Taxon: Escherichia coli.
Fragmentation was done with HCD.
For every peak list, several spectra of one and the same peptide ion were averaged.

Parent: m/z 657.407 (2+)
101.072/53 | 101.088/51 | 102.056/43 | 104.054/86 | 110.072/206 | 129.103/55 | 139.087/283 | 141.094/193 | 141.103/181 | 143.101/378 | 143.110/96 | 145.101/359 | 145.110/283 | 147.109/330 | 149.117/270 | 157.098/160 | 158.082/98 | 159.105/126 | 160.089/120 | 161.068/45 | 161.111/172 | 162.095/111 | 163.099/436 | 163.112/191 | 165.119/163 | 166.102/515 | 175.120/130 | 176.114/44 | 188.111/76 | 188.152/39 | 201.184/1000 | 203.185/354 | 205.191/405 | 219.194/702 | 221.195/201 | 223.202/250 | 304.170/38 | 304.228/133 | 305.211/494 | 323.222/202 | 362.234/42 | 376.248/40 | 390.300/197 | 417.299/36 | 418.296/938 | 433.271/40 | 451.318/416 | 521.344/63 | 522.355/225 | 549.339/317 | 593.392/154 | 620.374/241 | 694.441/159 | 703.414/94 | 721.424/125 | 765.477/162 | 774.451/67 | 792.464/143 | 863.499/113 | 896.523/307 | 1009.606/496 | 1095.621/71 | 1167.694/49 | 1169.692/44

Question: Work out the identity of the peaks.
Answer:
451.32 y1
522.36 y2
593.39 y3
694.44 y4
765.48 y5
896.52 y6
418.30 b1
549.34 b2
620.37 b3
721.42 b4
792.46 b5
863.50 b6
703.41 b4-H2O
774.45 b5-H2O
390.30 a1
521.34 a2
104.05 imm. M
305.21 cleaved tag

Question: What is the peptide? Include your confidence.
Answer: {"(+304.21)-IMATAAK(+304.21)": "99%"}